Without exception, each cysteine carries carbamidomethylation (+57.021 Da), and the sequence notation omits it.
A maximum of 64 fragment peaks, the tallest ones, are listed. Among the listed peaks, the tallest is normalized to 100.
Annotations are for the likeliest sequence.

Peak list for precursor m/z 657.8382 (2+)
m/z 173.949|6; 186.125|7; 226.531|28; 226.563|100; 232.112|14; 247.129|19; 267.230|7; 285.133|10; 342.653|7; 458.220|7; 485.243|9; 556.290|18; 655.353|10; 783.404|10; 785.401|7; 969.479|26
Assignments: 247.129 (y2) | 285.133 (b2) | 485.243 (b9++) | 556.290 (b5) | 655.353 (b6) | 783.404 (b7) | 969.479 (b9)
Leading candidate: HFTAVVQEGVLD
Match probability: 0.99
Modifications: none
Elemental formula: C59H91N15O19
Calculated monoisotopic mass: 1313.6616 Da
Intensity explained: 36%
Cleavages seen: 6 of 11
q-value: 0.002
Protein match: Malonyl CoA-acyl carrier protein transacylase (SAMN02745226_00609, A0A1M7S711)
Neutral mass: 1313.662 Da
Termini: one end was not made by the enzyme

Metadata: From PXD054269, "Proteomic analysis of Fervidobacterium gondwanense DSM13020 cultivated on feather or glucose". The material is from Fervidobacterium gondwanense DSM 13020. The study asks which enzymes thermophilic Fervidobacterium strains use to degrade feather keratin, comparing cells grown on chicken feather or glucose as sole carbon source. This dataset covers the non-keratinolytic strain F. gondwanense DSM 13020, used as a negative control, with both cellular proteome and exoproteome analysed by label-free shotgun proteomics. Proteins extracted by bead-beating, short SDS-PAGE migration, single band excised, cysteine alkylation, trypsin digestion; peptides analysed on Orbitrap Exploris 480 in data-dependent mode; spectral counting quantification. Conditions of this sample: strain: DSM 13020; genome: CP126501. The digest was prepared with trypsin. Instrument | Orbitrap Exploris 480.